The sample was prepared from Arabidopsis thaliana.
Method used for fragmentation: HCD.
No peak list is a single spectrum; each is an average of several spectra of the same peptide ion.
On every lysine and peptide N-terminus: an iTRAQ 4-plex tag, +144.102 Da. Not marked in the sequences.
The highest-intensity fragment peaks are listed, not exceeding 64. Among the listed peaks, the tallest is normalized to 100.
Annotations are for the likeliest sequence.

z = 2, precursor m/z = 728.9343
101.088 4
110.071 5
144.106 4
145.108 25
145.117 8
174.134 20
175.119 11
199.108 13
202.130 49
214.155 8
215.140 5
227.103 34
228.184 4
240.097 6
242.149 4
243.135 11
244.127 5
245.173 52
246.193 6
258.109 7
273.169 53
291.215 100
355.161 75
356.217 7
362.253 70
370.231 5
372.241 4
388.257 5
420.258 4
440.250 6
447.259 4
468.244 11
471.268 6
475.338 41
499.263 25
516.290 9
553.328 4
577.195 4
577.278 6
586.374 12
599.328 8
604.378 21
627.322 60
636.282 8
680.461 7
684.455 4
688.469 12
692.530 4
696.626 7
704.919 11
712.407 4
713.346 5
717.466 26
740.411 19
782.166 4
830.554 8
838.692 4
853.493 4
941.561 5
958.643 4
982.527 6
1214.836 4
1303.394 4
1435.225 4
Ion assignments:
y1 291.215
y2 362.253
y3 475.338
y4 604.378
y5 717.466
y6 830.554
b1 202.130
b2 273.169
b4 499.263
b5 627.322
b6 740.411
b7 853.493
b8 982.527
y4-H2O 586.374
a1 174.134
a2 245.173
a4 471.268
a5 599.328
a6 712.407
int PE-CO 199.108
int QI-CO 214.155
int LE-CO 215.140
int PE 227.103
int EQ-H2O 240.097
int QI 242.149
int LE 243.135
int EQ 258.109
int PEQ 355.161
int ILE 356.217
int PEQI 468.244
cleaved tag 145.108
Proposed sequence: GAPEQILELAK
Estimated confidence: 0.99
Not ruled out: none
Mods: only the fixed ones | Monoisotopic mass: 1455.8541 Da | Matched intensity: 81% | Cleavages seen: 9 of 10 | Source protein: ATPase 2, plasma membrane-type (AHA2, P19456) | Protein positions: 424-434 | Residues whose order the peaks leave open: P3-E4